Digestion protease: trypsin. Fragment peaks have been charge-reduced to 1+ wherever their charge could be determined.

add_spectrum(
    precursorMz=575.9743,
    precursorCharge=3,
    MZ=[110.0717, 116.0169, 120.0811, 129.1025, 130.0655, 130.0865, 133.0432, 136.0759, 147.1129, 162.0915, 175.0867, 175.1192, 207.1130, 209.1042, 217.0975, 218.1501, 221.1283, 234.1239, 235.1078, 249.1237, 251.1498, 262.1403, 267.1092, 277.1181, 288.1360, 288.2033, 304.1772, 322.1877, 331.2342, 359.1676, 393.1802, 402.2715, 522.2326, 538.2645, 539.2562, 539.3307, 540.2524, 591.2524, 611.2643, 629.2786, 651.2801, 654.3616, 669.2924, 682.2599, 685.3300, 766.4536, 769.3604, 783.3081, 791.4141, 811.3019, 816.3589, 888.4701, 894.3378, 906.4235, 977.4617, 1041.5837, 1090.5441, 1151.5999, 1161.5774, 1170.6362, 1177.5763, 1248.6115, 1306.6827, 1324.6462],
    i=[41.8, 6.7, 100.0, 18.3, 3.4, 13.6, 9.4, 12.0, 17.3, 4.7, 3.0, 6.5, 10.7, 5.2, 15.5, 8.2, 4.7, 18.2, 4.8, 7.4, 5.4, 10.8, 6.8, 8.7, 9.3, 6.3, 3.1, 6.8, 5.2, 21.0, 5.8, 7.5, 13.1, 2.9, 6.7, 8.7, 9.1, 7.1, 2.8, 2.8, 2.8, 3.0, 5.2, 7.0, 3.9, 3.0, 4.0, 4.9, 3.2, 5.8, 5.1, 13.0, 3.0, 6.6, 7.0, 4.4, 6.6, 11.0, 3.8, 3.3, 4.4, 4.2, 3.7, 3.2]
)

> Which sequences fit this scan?
  FSALHEFQNLHALAK (prob. 0.99)

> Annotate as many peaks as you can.
y1 147.1129 | y2 218.1501 | y3 331.2342 | y4 402.2715 | y5 539.3307 | y7 766.4536 | y9 1041.5837 | y10 1170.6362 | b2 235.1078 | b6 685.3300 | b11 1324.6462 | y1-H2O 129.1025 | y1-NH3 130.0865 | b2-H2O 217.0975 | b3-H2O 288.1360 | a2 207.1130 | internal-HA 209.1042 | internal-EF-CO 249.1237 | internal-LH 251.1498 | internal-HE 267.1092 | internal-EF 277.1181 | internal-ALH 322.1877 | immonium H 110.0717 | immonium F 120.0811

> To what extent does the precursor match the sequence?
Theoretical m/z 575.9739; mass error +0.7 ppm.

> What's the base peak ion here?
It is immonium F at m/z 120.0811: the immonium ion of phenylalanine.

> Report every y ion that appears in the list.
y1, y2, y3, y4, y5, y7, y9 and y10.